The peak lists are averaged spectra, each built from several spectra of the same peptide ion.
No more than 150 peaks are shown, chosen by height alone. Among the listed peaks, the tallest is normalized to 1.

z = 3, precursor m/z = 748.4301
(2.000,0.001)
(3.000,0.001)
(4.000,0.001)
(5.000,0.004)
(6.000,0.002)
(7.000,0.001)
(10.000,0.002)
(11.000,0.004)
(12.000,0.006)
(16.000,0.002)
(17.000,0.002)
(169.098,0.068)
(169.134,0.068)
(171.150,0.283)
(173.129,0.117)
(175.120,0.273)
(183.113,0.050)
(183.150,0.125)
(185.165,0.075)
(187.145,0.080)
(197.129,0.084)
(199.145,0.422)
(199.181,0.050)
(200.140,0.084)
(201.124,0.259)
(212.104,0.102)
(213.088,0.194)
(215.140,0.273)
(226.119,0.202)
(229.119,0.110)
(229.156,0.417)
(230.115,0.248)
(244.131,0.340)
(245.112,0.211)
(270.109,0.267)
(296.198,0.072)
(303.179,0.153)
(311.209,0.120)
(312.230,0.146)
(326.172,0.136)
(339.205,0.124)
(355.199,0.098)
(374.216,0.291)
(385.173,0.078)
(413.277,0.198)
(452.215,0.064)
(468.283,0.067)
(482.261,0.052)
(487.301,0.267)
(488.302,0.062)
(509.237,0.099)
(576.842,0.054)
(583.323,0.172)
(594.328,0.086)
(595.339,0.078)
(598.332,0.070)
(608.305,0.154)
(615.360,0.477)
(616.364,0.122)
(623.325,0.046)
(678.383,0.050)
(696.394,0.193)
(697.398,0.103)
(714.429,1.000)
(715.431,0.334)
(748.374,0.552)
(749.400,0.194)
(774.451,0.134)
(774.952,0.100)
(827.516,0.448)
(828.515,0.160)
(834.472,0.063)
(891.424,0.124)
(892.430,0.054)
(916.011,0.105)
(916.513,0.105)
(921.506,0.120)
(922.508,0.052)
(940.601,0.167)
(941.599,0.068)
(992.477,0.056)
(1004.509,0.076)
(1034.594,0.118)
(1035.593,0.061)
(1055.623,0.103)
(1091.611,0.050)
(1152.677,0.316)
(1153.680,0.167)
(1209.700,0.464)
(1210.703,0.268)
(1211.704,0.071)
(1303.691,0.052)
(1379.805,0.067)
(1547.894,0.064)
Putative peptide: VVITPGEPAGIGPDLIVQLAQR (0.99)
Chemical formula: C101H171N27O30; Intensity explained: 71%; Cleavages seen: 17 of 21; Stretches of unproven order: P5-E7, P8-A9
Marked peaks: 169.10 [internal PA] | 171.15 [a_2] | 175.12 [y_1] | 187.15 [internal IT-CO] | 197.13 [internal IT-H2O] | 199.15 [b_2] | 201.12 [internal DL-CO] | 213.09 [internal PD] | 215.14 [internal IT] | 226.12 [internal PAG] | 229.12 [internal DL] | 270.11 [internal GPD] | 303.18 [y_2] | 312.23 [b_3] | 326.17 [internal PDL] | 339.21 [internal PAGI] | 374.22 [y_3] | 385.17 [internal TPGE] | 413.28 [b_4] | 452.22 [internal PGEPA] | 487.30 [y_4] | 488.30 [y_4 isotope] | 509.24 [internal PGEPAG] | 576.84 [y_10 2+] | 598.33 [y_5-NH3] | 615.36 [y_5] | 616.36 [y_5 isotope] | 678.38 [b_7-H2O] | 696.39 [b_7] | 697.40 [b_7 isotope] | 714.43 [y_6] | 715.43 [y_6 isotope] | 774.45 [y_15 2+] | 774.95 [y_15 2+ isotope] | 827.52 [y_7] | 828.52 [y_7 isotope] | 916.01 [y_18 2+] | 916.51 [y_18 2+ isotope] | 921.51 [b_10] | 922.51 [b_10 isotope] | 940.60 [y_8] | 941.60 [y_8 isotope] | 1034.59 [b_11] | 1035.59 [b_11 isotope] | 1055.62 [y_9] | 1091.61 [b_12] | 1152.68 [y_10] | 1153.68 [y_10 isotope] | 1209.70 [y_11] | 1210.70 [y_11 isotope] | 1211.70 [y_11 2nd isotope] | 1303.69 [b_14] | 1379.81 [y_13] | 1547.89 [y_15]

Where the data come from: Organism(s): Escherichia coli. The method of fragmentation was HCD.